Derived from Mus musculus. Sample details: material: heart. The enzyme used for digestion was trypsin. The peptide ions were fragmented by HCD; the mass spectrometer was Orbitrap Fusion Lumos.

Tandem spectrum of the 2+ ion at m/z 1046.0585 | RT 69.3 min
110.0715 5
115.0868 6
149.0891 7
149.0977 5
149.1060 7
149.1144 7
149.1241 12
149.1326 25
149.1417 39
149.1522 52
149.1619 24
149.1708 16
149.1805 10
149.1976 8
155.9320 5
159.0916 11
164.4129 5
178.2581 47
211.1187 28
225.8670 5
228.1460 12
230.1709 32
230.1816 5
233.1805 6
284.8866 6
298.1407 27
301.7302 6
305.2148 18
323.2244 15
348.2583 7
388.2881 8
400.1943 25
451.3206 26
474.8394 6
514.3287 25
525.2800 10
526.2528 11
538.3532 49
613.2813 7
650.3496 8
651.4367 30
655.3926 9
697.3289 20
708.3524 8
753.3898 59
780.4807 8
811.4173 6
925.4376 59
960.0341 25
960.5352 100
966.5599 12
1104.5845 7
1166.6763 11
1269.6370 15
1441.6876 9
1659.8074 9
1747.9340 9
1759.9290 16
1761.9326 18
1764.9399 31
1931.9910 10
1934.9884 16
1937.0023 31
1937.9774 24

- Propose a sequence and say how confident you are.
  GDARPAEIDSLWEISK(+304.21) (confidence 0.99)

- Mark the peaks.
  y1 +K(+304.21)	451.3206
y2 +S	538.3532
y3 +I	651.4367
y4 +E	780.4807
y5 +W	966.5599
y7 +SL	1166.6763
y14^2	960.0341
b4	400.1943
b7 +PAE	697.3289
b9 +ID	925.4376
int. PAE	298.1407
int. PAEID	526.2528
int. PAEIDS	613.2813
imm(W)	159.0916
intact tag	305.2148

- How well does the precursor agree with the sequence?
  Calculated m/z 1046.0557 implies an error of +2.7 ppm.

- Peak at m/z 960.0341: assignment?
  mz=960.0341; ion=y14^2; description=the last 14 residues (ARPAEIDSLWEISK), charge 2+

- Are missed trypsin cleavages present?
  No.

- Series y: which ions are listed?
  y1, y2, y3, y4, y5, y7 and y14.